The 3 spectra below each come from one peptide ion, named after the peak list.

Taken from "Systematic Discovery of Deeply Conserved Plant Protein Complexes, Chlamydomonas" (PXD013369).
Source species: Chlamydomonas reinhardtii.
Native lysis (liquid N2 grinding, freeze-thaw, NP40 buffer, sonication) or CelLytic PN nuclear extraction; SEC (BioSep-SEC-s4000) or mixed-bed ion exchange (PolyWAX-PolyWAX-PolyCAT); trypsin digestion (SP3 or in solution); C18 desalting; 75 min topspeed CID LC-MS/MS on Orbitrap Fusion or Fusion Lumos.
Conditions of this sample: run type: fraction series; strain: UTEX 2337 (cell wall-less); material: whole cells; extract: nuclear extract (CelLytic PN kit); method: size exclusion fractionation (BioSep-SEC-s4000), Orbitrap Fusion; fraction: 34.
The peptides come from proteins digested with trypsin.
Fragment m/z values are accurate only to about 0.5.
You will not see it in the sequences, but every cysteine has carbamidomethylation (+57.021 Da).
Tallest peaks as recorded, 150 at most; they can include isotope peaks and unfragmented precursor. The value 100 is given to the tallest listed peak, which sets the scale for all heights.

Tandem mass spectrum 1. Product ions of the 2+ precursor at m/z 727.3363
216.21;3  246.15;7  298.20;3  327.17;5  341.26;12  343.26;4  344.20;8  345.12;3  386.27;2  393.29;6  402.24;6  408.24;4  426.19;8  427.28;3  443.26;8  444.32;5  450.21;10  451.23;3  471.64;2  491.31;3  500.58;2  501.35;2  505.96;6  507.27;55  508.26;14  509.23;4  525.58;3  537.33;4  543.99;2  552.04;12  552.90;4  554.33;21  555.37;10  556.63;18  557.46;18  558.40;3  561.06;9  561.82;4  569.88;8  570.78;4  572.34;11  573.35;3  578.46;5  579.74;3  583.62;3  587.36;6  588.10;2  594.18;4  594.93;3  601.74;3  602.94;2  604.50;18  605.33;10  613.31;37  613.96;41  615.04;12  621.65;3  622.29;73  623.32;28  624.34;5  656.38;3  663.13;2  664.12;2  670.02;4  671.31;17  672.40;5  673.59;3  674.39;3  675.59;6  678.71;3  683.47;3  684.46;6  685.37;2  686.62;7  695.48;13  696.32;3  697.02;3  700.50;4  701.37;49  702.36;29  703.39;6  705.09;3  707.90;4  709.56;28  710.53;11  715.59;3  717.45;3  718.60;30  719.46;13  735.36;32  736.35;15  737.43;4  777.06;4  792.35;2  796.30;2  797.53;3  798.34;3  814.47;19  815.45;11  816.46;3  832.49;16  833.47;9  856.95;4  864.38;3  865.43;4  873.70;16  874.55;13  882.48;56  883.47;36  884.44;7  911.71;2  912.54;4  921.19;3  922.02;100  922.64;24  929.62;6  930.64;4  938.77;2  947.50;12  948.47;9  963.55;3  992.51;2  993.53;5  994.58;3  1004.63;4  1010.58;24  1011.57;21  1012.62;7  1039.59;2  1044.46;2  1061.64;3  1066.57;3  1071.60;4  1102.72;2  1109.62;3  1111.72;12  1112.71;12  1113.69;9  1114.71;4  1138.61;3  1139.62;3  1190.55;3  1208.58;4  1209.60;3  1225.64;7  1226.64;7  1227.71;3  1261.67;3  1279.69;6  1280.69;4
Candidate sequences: {"EVSQQFLDGGM[+15.9949]AR": "99%"}
Matched peaks:
y2 246.15
b3-H2O 298.20
y3 393.29
b4-H2O 426.19
y4 450.21
y4 13C 451.23
y5 507.27
y5 13C 508.26
b5-H2O 554.33
y10 2+ 569.88
b5 572.34
b5 13C 573.35
y11-H2O 2+ 604.50
y11 2+ 613.31
y6 622.29
y6 13C 623.32
b6-H2O 701.37
parent-H2O 2+ 718.60
y7 735.36
y7 13C 736.35
b7-H2O 814.47
b7 832.49
b7 13C 833.47
y8-NH3 865.43
y8 882.48
y8 13C 883.47
b8 947.50
b8 13C 948.47
y9-H2O 992.51
y9-NH3 993.53
y9-NH3 13C 994.58
y9 1010.58
y10 1138.61
y10 13C 1139.62
b11-H2O 1190.55
y11 1225.64
b12-H2O 1261.67
b12 1279.69
b12 13C 1280.69

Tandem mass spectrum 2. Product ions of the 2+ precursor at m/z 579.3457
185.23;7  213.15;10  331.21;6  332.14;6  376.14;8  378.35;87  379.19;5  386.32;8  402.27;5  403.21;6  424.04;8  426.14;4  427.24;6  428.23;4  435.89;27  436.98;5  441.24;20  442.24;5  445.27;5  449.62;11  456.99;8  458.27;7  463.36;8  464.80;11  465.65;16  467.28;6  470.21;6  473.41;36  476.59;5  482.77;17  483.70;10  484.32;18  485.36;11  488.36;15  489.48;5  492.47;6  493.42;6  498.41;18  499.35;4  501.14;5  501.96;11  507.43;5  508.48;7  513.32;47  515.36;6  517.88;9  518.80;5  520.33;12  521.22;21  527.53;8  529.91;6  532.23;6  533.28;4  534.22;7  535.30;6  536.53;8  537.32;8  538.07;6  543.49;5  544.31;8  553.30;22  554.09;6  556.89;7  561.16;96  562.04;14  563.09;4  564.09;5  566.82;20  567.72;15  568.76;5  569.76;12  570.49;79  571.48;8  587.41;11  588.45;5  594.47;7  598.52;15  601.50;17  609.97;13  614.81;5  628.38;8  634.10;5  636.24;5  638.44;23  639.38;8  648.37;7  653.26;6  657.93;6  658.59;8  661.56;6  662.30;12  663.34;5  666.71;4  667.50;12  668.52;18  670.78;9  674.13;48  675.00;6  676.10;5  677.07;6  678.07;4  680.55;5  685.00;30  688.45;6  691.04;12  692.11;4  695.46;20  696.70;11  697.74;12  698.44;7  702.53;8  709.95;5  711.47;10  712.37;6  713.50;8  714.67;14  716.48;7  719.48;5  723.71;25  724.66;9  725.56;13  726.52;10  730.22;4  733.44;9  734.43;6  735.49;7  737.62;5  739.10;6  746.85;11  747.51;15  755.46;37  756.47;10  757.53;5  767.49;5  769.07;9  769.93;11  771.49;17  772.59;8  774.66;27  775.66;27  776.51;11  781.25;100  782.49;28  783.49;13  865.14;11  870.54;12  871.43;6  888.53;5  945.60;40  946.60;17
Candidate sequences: {"VLYSGPAPLLK": "90%"}
Matched peaks:
a2 185.23
b2 213.15
b3 376.14
b4-H2O 445.27
b4 463.36
y4 470.21
y9 2+ 473.41
b5 520.33
parent-H2O 2+ 570.49
y6 638.44
y6 13C 639.38
b7 688.45
y7 695.46
b8-H2O 767.49
y9 945.60
y9 13C 946.60

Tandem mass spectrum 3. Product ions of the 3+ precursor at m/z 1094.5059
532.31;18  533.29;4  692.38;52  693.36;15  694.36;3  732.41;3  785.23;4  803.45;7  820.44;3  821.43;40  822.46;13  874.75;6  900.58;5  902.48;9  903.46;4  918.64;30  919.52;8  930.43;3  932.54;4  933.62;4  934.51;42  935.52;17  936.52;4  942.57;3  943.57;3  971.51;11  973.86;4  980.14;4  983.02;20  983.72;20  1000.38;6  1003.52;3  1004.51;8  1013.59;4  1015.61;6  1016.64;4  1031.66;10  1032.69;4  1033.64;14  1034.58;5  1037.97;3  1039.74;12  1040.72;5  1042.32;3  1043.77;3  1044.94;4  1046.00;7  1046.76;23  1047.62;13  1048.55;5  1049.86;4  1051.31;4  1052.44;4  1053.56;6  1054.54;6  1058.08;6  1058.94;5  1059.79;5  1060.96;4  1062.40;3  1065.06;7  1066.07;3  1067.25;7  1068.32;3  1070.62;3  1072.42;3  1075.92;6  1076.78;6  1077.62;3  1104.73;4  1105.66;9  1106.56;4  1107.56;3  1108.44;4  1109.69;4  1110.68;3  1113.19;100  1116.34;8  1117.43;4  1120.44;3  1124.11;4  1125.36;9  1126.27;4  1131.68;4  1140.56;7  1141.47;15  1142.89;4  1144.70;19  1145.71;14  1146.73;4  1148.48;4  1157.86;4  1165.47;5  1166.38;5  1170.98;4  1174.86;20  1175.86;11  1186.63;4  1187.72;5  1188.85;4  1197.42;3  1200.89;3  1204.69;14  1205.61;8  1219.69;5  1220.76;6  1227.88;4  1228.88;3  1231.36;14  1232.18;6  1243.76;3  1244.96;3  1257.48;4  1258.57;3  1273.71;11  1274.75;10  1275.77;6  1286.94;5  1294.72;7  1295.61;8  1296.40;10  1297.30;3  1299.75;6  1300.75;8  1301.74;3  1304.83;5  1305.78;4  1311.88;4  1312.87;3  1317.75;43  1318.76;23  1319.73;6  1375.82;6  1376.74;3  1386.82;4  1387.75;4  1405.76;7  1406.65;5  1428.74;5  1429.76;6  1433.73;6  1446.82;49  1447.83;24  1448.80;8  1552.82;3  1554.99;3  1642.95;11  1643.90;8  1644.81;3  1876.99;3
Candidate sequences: {"ATPGADLTTNYVIEPVSFGEDAVLECPEMR": "90%"}
Matched peaks:
y4 532.31
y4 13C 533.29
y5 692.38
y5 13C 693.36
y6-H2O 803.45
y6 821.43
y6 13C 822.46
y16 2+ 918.64
y7 934.51
y7 13C 935.52
b10 942.57
y17 2+ 983.02
y8 1033.64
y8 13C 1034.58
y18 2+ 1039.74
b11 1105.66
b11 13C 1106.56
b22-H2O 2+ 1116.34
b22 2+ 1125.36
b23 2+ 1174.86
b12-H2O 1186.63
b12 1204.69
b12 13C 1205.61
y10 1219.69
b24 2+ 1231.36
b13-H2O 1299.75
b13-NH3 1300.75
b13-NH3 13C 1301.74
b13 1317.75
b13 13C 1318.76
y12 1405.76
y12 13C 1406.65
b14-H2O 1428.74
b14-NH3 1429.76
b14 1446.82
b14 13C 1447.83
y13 1552.82
b16 1642.95
b16 13C 1643.90
b18 1876.99